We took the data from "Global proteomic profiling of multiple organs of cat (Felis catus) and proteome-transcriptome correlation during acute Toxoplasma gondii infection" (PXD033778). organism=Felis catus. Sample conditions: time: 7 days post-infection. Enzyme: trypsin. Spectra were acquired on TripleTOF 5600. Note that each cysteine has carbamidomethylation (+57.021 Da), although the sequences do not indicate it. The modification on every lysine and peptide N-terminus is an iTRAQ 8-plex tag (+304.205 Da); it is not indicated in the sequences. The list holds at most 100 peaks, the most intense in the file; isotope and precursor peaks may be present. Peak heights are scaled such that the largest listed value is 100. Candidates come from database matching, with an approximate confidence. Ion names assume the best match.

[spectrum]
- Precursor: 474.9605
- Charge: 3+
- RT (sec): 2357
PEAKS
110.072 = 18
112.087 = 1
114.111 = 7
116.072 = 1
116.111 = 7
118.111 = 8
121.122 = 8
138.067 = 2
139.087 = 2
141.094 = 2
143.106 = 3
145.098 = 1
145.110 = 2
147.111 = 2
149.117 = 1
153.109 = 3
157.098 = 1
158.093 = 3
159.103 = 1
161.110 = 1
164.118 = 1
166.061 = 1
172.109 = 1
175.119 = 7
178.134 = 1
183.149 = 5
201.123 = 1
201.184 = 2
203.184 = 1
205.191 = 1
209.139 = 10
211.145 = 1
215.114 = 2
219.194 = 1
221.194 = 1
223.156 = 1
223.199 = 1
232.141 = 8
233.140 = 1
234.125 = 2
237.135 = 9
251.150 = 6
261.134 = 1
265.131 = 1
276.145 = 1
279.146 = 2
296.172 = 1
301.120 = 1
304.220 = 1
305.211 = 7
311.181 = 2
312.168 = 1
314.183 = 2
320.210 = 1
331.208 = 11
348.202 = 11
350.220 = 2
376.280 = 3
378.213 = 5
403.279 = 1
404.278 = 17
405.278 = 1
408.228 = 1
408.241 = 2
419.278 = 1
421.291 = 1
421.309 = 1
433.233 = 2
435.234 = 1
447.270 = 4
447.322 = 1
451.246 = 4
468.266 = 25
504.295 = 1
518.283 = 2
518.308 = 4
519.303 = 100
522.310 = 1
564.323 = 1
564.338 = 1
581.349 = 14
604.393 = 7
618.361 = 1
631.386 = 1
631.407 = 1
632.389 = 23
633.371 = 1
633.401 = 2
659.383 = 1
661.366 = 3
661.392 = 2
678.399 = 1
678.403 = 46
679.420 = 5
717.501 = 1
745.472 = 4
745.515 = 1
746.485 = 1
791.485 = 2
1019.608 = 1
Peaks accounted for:
175.119,y1
232.141,y2
331.208,y3
468.266,y4
581.349,y5
678.403,y6
791.485,y7
404.278,b1
519.303,b2
632.389,b3
745.472,b4
158.093,y1-NH3
215.114,y2-NH3
314.183,y3-NH3
564.323,y5-NH3
376.280,a1
604.393,a3
157.098,int. VG
183.149,int. LP-CO
209.139,int. HV-CO
211.145,int. LP
223.156,int. LH-CO
237.135,int. HV
251.150,int. LH
348.202,int. PLH
447.270,int. PLHV
110.072,Imm-H
112.087,Imm-R-NH3
305.211,cleaved tag
114.111,tag reporter
116.111,tag reporter
118.111,tag reporter
121.122,tag reporter
405.278,b1+i
Proposed peptide: VDLLPLHVGR (confidence 0.99)
Modified residues: only the fixed ones
Formula: C58[13C]7H111N18[15N]O16
Calculated mass: 1421.8661 Da
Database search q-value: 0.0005
Source protein: Protein-glutamine gamma-glutamyltransferase 2 (TGM2, A0ABI7XZM1)
Protein positions: 755-764
Organism: Felis catus
Neutral mass: 1421.860 Da
Order not shown by the fragments: none